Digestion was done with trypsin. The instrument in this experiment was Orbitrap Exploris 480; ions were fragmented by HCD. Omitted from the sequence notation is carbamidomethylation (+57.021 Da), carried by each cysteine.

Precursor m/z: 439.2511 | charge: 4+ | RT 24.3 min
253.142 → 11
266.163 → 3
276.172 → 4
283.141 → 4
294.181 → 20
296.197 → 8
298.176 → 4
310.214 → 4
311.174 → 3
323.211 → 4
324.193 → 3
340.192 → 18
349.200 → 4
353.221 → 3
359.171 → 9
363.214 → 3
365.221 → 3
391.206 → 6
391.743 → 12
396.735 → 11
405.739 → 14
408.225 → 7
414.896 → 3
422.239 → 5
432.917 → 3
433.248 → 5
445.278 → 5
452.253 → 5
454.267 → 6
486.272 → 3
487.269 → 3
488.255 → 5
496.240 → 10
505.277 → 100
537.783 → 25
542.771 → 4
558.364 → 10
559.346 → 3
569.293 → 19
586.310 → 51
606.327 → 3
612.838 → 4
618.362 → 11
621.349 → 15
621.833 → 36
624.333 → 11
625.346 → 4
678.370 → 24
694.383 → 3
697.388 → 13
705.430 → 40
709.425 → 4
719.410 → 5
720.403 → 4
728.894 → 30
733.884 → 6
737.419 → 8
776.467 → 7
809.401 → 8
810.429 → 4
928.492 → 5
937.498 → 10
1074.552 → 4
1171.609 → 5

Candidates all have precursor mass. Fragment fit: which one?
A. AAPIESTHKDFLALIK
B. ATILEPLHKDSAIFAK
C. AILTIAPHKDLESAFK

It is C, AILTIAPHKDLESAFK.

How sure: confident, 99%
Peak labels: 586.310 y(10)^2, 621.833 y(11)^2, 728.894 y(13)^2, 537.783 y(9)^2, 678.370 y(12)^2, 294.181 y(2), 937.498 y(8), 809.401 y(7), 391.206 y(10)^3, 1171.609 y(10), 452.253 y(4), 1074.552 y(9), 276.172 y(2)-18, 694.383 y(6), 365.221 y(3), 486.272 y(13)^3, 363.214 PHK internal, 414.896 y(11)^3